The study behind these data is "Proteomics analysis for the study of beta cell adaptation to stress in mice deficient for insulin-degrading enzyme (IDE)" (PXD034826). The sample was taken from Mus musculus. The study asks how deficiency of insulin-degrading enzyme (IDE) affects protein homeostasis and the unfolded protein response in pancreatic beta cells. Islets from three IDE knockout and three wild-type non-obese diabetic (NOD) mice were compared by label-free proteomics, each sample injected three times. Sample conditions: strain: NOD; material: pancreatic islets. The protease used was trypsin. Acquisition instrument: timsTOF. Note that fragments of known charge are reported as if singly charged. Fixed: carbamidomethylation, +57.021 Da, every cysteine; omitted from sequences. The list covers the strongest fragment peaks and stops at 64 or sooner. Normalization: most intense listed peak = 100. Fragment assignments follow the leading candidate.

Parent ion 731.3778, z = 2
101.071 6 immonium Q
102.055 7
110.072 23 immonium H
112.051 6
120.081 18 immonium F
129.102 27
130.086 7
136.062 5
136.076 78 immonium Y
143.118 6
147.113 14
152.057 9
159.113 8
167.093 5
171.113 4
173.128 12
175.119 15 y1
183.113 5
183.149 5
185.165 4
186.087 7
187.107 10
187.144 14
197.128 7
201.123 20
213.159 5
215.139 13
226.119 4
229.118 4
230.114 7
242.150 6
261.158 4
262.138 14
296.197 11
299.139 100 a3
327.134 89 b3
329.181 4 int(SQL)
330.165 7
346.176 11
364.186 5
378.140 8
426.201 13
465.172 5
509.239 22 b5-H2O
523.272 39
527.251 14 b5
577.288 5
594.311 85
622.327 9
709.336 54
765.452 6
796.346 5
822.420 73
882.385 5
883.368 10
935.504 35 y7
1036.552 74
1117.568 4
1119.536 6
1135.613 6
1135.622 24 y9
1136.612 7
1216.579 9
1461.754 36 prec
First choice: [-17.0265]-QSQLSFLLSHYR
Assignment confidence: 0.65
Other candidates: [-17.0265]-QSQLSLFLSHYR (0.15); none of these (0.20)
The order of two neighbouring residues is in doubt.